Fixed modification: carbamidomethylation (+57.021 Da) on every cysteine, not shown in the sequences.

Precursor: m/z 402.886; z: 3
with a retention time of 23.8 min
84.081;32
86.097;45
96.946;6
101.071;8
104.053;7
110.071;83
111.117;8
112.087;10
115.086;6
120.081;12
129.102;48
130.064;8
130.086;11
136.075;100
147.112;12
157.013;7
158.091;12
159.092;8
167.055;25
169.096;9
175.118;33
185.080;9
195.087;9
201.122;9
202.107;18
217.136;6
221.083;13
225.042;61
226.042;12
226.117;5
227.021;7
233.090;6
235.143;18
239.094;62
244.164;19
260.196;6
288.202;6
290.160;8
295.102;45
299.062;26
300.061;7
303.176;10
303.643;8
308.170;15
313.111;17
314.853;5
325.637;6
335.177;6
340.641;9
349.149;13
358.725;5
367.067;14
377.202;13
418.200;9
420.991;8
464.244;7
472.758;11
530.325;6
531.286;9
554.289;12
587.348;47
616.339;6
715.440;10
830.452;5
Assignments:
136.075 → imm Y
587.348 → y5
86.097 → imm L/I
175.118 → y1
84.081 → imm K-NH3
235.143 → a2
554.289 → y9²⁺
158.091 → y1-NH3
472.758 → y8²⁺
112.087 → imm R-NH3
715.440 → y6
464.244 → y8-NH3²⁺
530.325 → y4
288.202 → y2
First choice: VYNDKGELLR, 0.99
PTMs: none; Calculated mass: 1205.6404 Da; Protein match: Peptidase C14 caspase domain-containing protein (NITMOv2_3684, A0A0K2GGK9); Position in protein: 144-153; Protein's organism: Nitrospira moscoviensis; Measured neutral mass: 1205.636 Da; Order taken from the database: N3-D4, E7-L8
Apparently also in the isolation window: HGIPMHLDGAR/3 at m/z 401.87, with b2 195.087, y3 303.176, b3 308.170, y4 418.200, y5 531.286

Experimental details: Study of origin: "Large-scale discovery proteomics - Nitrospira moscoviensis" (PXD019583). In terms of species, the sample is from Nitrospira moscoviensis. The sample: run type: fraction series; strain: M-1; genome: NZ_CP011801.1; material: cells; medium: NOB mineral salts medium with nitrite; setting: membrane bioreactor, steady state; extract: soluble protein fraction, high pH reversed-phase fractionated; fraction: high pH fraction 8. Protein cleavage by trypsin. Mass spectrometer: Q Exactive.